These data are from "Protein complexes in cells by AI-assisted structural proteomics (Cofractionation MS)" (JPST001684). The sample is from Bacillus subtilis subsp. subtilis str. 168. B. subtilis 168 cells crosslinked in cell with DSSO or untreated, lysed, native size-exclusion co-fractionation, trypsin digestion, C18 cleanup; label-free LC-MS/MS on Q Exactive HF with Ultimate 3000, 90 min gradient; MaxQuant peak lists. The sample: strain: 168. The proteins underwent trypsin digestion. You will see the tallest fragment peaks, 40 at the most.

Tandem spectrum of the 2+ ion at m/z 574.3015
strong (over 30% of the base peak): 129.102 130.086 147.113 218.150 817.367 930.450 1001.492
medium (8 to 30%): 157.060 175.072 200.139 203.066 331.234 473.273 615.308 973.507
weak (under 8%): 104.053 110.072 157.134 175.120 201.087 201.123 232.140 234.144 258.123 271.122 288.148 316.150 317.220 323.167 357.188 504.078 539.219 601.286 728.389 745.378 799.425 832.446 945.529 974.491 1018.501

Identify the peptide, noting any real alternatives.
1. SDLERTDLAK - 0.99

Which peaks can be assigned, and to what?
129.102 y1-18, 130.086 y1-17, 147.113 y1, 175.072 a2, 200.139 y2-18, 201.123 y2-17, 203.066 b2, 218.150 y2, 316.150 b3, 331.234 y3, 473.273 y8(2+), 817.367 b7, 832.446 y7, 930.450 b8, 945.529 y8, 1001.492 b9

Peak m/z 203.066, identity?
The peak at m/z 203.066 is assigned to b2, which represents the first 2 residues (SD), charge 1+.